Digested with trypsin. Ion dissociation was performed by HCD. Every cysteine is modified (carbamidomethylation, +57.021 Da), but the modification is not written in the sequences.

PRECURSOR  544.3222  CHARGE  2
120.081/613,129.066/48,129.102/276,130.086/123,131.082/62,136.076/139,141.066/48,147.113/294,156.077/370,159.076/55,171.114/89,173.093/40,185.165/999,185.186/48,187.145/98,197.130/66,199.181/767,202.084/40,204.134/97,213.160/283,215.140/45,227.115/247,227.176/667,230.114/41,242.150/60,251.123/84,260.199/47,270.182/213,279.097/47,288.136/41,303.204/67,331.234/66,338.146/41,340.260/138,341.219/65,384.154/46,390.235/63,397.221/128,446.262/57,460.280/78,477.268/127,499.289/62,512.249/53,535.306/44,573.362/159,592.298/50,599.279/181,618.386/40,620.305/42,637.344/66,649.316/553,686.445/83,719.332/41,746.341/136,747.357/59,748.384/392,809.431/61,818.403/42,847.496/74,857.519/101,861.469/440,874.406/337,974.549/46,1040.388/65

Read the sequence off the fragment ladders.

For precursor m/z 544.3222 and charge 2+: neutral mass 1086.630 Da.

Reading the y ions from the C-terminus, with water plus a proton (19.018) as the start:
y1 147.113: +128.095 = K
y2 204.134: +57.021 = G
y3 303.204: +99.070 = V
y4 390.235: +87.031 = S
y5 477.268: +87.033 = S
y6 592.298: +115.030 = D
y7 649.316: +57.018 = G
y8 748.384: +99.068 = V
y9 861.469: +113.085 = L/I
y10 974.549: +113.080 = L/I
Step from the last y ion to MH+: 113.09 = L/I

The b series is read from the N-terminus and starts from a proton (1.007):
b2 227.176: +226.169 = maybe L/I + L/I
b3 340.260: +113.084 = L/I

Peptide: LLLVGDSSVGK | calculated mass: 1086.628 Da. Caveat: nothing in these steps tells L from I.

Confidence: firm
Fragment matches:
y_1-H2O 129.102
y_1-NH3 130.086
y_1 147.113
a_2 199.181
y_2 204.134
b_2 227.176
int(LVG) 270.182
y_6-NH3++ 288.136
y_3 303.204
b_3 340.260
y_4 390.235
y_5 477.268
y_6 592.298
y_7 649.316
y_8 748.384
y_9 861.469
y_10 974.549